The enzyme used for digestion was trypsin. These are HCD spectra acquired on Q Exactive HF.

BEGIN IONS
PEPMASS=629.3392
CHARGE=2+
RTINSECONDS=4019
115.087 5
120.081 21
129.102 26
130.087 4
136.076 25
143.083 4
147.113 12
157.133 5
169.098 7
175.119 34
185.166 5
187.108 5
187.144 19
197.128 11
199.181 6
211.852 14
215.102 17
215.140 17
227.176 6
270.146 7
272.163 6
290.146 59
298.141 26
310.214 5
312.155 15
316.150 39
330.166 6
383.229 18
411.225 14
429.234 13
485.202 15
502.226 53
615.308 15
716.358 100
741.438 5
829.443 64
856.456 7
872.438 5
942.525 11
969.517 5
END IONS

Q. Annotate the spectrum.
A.
* 716.358 = y6
* 829.443 = y7
* 290.146 = y2
* 502.226 = y4
* 316.150 = b3
* 175.119 = y1
* 298.141 = b3-H2O
* 187.144 = TL-CO internal
* 215.102 = b2
* 215.140 = TL internal
* 312.155 = DTL-H2O internal
* 615.308 = y5
* 485.202 = y4-NH3
* 411.225 = b4-H2O
* 429.234 = b4
* 197.128 = TL-H2O internal
* 942.525 = y8
* 199.181 = LI-CO internal
* 227.176 = LI internal
* 330.166 = DTL internal
* 187.108 = a2

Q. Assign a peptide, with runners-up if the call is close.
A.
  VDTLITIPN(+0.98)DR | firm

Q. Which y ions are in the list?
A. y1, y2, y4, y5, y6, y7 and y8.

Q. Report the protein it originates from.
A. Cell division protein FtsZ (ftsZ, Q182X9), residues 159 to 169.

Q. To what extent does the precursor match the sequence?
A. Computed m/z 629.3379, giving +2.1 ppm error.